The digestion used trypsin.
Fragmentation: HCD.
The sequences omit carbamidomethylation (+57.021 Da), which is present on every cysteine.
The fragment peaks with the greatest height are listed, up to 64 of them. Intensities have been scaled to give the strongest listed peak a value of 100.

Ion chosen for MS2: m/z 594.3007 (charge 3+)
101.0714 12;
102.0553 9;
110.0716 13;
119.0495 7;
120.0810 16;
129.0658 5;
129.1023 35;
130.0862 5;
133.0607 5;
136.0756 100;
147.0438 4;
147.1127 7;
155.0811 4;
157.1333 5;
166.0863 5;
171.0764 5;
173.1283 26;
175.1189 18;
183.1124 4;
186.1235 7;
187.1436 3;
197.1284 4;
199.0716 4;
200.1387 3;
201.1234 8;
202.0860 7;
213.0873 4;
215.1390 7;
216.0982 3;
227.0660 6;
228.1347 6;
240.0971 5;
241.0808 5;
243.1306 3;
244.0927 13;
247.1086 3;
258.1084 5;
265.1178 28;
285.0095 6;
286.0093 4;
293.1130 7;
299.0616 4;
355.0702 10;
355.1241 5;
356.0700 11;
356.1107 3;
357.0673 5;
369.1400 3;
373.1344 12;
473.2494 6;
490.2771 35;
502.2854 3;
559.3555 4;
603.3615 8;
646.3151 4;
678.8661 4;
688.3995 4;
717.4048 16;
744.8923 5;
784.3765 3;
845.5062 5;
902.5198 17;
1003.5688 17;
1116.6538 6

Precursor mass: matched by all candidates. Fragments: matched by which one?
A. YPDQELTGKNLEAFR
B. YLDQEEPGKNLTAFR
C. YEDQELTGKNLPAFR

(C)

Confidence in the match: very high, 99%
Peaks accounted for: 101.0714: imm. Q, 102.0553: imm. E, 120.0810: imm. F, 136.0756: imm. Y, 175.1189: y1, 186.1235: internal GK, 187.1436: internal LT-CO, 197.1284: internal LT-H2O, 200.1387: internal NL-CO, 215.1390: internal LT, 216.0982: internal DQ-CO, 228.1347: internal NL, 240.0971: internal QE-H2O, 244.0927: internal DQ, 258.1084: internal QE, 265.1178: a2, 293.1130: b2, 355.1241: internal EDQ-H2O, 373.1344: internal EDQ, 473.2494: y4-NH3, 490.2771: y4, 502.2854: y9^2, 603.3615: y5, 646.3151: b11^2, 678.8661: y12-NH3^2, 717.4048: y6, 744.8923: y13^2, 845.5062: y7, 902.5198: y8, 1003.5688: y9, 1116.6538: y10